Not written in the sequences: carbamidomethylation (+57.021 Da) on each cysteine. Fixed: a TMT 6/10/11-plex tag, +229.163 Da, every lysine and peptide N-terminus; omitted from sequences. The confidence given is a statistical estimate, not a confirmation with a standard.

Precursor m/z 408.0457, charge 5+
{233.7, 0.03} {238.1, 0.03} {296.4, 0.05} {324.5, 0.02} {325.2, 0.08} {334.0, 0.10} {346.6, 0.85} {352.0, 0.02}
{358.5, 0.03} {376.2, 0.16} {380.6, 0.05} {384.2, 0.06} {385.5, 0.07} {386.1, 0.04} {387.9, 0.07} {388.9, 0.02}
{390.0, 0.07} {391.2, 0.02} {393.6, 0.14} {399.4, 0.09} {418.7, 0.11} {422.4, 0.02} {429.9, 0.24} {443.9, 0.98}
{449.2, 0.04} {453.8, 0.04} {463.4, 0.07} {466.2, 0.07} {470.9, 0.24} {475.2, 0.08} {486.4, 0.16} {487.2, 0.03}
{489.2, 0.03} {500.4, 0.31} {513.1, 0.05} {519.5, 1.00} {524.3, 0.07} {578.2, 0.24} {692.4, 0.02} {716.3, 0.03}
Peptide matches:
1) VHIIGHIPPGHCLK [near certain]
Theoretical neutral mass: 2035.1919 Da
Backbone bonds with an ion: 6 of 13
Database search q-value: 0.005
Order not fixed by the main ion series: V1-H2, G5-H6, P9-L13
Fragment assignments: {"b7+++": 334.0, "y7+++ or b4++": 346.6, "y1+": 376.2, "b6++": 443.9, "b2+": 466.2, "y6++": 470.9, "b7++": 500.4, "y7++": 519.5, "b4+": 692.4}

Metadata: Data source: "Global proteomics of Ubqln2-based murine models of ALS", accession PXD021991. Species in the dataset: Homo sapiens and Mus musculus. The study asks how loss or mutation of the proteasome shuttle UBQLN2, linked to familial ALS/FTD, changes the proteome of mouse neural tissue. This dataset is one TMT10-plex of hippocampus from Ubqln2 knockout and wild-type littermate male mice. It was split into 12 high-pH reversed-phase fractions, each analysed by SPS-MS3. Recorded for this sample: material: hippocampus; tmt channels: Ubqln2 knockout and wild type littermates mixed; method: TMT10-plex SPS-MS3, Orbitrap Fusion; fraction: 8. Digestion protease: trypsin. Fragmentation technique: CID. Fragment m/z values are accurate only to about 0.5.